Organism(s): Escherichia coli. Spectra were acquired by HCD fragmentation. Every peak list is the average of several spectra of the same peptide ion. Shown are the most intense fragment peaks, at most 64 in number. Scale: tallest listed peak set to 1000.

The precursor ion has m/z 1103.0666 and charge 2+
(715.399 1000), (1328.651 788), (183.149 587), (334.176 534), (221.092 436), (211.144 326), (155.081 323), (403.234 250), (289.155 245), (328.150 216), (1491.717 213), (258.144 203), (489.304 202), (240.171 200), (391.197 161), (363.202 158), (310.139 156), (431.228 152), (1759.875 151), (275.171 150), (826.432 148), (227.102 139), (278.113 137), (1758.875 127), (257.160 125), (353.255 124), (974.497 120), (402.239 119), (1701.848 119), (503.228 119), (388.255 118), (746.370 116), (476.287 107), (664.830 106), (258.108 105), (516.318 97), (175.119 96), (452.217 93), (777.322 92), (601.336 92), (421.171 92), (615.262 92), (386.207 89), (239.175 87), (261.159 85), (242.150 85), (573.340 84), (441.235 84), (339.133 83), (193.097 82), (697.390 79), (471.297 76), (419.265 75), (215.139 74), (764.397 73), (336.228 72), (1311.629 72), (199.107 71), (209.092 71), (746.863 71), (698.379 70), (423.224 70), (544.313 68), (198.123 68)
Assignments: 275.17 (y(2)) | 388.26 (y(3)) | 489.30 (y(4)) | 715.40 (y(6)) | 1328.65 (y(11)) | 664.83 (y(11)²⁺) | 1491.72 (y(12)) | 1701.85 (y(14)) | 1758.88 (y(15)) | 221.09 (b(2)) | 334.18 (b(3)) | 601.34 (b(6)) | 257.16 (y(2)-H2O) | 258.14 (y(2)-NH3) | 471.30 (y(4)-H2O) | 697.39 (y(6)-H2O) | 826.43 (y(7)-NH3) | 1311.63 (y(11)-NH3) | 193.10 (a(2)) | 573.34 (a(6)) | 155.08 (int GP) | 183.15 (int PI-CO) | 199.11 (int PE-CO) | 209.09 (int PE-H2O) | 211.14 (int PI) | 215.14 (int TL) | 227.10 (int PE) | 242.15 (int LQ) | 258.11 (int QE) | 310.14 (int PET-H2O) | 328.15 (int PET) | 431.23 (int GPIY) | 441.24 (int PETL) | 1759.88 (y(15)+i)
Match: YGIIGPIYPQEMQPETLQK
Certainty: firm, 99%
Molecular formula: C101H157N23O30S; Monoisotopic mass: 2204.1187 Da; Matched intensity: 69%; Protein's organism: Escherichia coli; Order not shown by the fragments: Y1-G2, P9-Q13, P14-E15, Q18-K19